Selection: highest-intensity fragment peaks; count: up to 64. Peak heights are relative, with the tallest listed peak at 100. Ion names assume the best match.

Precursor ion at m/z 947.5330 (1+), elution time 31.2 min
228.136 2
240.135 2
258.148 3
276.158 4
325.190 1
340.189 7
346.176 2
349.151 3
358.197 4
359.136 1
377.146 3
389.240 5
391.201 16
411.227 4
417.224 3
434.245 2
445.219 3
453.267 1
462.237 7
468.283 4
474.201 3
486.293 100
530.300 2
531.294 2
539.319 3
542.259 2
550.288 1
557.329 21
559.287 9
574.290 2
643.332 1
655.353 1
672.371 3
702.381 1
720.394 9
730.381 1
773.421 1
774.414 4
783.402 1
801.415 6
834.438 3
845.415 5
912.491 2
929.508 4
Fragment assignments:
ion	m/z
y_2	276.158
y_3	389.240
y_4	486.293
y_5	557.329
y_6	720.394
y_7	834.438
b_2	228.136
b_3	391.201
b_4	462.237
b_5	559.287
b_6	672.371
b_7	801.415
y_2-H2O	258.148
y_4-H2O	468.283
y_5-H2O	539.319
y_6-H2O	702.381
b_5-NH3	542.259
b_6-NH3	655.353
b_7-H2O	783.402
a_4	434.245
a_5	531.294
a_7	773.421
precursor-H2O	929.508
internal PLE	340.189
internal NYA	349.151
internal APLE	411.227
Call: LNYAPLEK
How sure: 99%
Modified residues: none
Molecular formula: C44H70N10O13
Calculated mass: 946.5124 Da
Explained intensity: 85%
Bond coverage: 7 of 7
Taxon: Homo sapiens
Observed mass: 946.526 Da

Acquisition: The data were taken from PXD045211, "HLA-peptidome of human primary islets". The sample under study is from Homo sapiens. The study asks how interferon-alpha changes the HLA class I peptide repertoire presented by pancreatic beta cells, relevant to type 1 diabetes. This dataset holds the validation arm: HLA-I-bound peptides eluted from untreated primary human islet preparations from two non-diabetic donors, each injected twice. Sample details: material: pancreatic islets; clinical group: non-diabetic donor; treatment: none (untreated); extract: HLA class I-bound peptides (W6/32 immunoprecipitation). No digest: the peptides were measured without adding a protease. Measured on timsTOF SCP.